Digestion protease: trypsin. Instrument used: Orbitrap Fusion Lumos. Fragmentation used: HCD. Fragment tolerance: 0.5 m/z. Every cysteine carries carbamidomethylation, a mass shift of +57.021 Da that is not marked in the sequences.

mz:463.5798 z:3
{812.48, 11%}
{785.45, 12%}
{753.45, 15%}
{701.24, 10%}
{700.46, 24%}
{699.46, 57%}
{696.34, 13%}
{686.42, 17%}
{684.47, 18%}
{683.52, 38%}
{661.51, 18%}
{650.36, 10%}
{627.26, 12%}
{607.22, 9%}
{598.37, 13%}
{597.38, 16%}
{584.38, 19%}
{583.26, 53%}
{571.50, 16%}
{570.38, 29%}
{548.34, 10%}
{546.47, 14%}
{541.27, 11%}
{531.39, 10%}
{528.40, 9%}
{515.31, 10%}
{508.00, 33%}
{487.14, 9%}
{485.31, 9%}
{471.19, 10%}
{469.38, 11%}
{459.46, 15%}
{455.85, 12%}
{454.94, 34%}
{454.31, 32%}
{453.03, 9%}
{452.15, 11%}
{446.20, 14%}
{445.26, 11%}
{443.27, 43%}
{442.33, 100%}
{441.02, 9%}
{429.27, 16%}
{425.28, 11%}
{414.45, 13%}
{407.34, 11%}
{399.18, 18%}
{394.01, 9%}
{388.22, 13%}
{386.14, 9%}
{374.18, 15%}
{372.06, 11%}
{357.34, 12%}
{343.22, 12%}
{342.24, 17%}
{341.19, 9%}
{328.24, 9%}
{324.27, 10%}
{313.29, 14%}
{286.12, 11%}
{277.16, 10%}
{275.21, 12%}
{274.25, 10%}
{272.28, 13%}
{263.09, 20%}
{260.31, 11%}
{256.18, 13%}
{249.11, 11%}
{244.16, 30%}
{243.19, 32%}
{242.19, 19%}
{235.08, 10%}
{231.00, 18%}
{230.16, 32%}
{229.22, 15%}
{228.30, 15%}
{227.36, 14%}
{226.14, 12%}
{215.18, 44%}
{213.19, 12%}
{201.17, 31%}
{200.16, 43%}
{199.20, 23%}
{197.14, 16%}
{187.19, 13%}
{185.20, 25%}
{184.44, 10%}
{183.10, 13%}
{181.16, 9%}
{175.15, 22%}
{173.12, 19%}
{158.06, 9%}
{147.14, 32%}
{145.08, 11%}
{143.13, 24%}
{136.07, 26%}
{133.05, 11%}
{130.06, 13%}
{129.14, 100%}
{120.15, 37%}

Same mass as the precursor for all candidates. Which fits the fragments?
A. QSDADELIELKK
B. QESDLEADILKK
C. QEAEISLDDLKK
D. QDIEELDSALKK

QDIEELDSALKK, option D. Number of matched b and y ions: 4 for A, 3 for B, 4 for C and 10 for D.

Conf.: 99%
Fragment matches: y1-18 at 129.14, y1 at 147.14, y4(2+) at 230.16, y2 at 275.21, y3 at 388.22, y4 at 459.46, y5 at 546.47, y6 at 661.51